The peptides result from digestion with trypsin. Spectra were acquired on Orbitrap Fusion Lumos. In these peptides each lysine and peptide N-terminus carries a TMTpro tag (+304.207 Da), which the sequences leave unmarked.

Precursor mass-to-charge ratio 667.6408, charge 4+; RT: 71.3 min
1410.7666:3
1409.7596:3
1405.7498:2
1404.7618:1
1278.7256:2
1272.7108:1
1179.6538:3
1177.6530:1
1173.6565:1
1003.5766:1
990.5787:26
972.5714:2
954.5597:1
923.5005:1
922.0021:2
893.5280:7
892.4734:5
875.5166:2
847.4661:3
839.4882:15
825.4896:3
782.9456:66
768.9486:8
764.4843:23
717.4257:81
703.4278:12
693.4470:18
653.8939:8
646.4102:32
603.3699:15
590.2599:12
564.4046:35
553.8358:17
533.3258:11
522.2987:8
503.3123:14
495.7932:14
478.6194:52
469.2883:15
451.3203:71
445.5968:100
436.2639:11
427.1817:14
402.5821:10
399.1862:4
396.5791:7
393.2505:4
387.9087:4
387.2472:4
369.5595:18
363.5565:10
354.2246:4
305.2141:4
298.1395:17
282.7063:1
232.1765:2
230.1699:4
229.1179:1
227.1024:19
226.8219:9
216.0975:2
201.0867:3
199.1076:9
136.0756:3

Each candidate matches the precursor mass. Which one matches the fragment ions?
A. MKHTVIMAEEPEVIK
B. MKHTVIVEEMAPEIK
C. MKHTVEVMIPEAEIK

Answer: C, MKHTVEVMIPEAEIK.

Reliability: very strong
What each peak is: [(199.1076, "internal-PE-CO"), (201.0867, "internal-EA"), (227.1024, "internal-PE"), (229.1179, "internal-VE"), (282.7063, "y2^2"), (298.1395, "internal-PEA"), (305.2141, "cleaved tag"), (369.5595, "b4^3"), (402.5821, "b5^3"), (427.1817, "internal-PEAE"), (445.5968, "b6^3"), (451.3203, "y1"), (478.6194, "b7^3"), (495.7932, "y6^2"), (503.3123, "b3^2"), (522.2987, "b8^3"), (553.8358, "b4^2"), (564.4046, "y2"), (603.3699, "b5^2"), (693.4470, "y3"), (717.4257, "b7^2"), (764.4843, "y4"), (782.9456, "b8^2"), (839.4882, "b9^2"), (875.5166, "y5-H2O"), (893.5280, "y5"), (972.5714, "y6-H2O"), (990.5787, "y6")]